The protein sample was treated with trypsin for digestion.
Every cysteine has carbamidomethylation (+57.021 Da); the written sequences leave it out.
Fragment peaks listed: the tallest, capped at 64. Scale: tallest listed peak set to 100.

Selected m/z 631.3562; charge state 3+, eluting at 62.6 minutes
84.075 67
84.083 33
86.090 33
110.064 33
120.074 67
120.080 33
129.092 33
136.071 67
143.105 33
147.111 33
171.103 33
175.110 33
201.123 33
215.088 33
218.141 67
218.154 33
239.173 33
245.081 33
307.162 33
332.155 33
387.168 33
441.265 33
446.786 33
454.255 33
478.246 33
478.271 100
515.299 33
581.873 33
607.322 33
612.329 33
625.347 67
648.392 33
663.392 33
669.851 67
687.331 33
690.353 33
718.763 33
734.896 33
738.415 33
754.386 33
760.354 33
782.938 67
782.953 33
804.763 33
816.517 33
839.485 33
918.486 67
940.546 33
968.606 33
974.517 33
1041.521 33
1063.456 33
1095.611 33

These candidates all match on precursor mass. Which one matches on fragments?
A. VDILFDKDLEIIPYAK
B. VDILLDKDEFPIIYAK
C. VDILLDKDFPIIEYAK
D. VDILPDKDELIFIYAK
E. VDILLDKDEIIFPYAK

Answer: E, VDILLDKDEIIFPYAK. Per candidate, the matched b and y ions number 6 for A, 7 for B, 7 for C, 5 for D and 9 for E.

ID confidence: 99%
Assignments: y4 = 478.271; precursor-18^3 = 625.347; y11^2 = 669.851; y13^2 = 782.938; imm(F) = 120.080; y1 = 147.111; y2-17 = 201.123; y2 = 218.154; b4 = 441.265; y10^2 = 612.329; y6 = 738.415; y14^2 = 839.485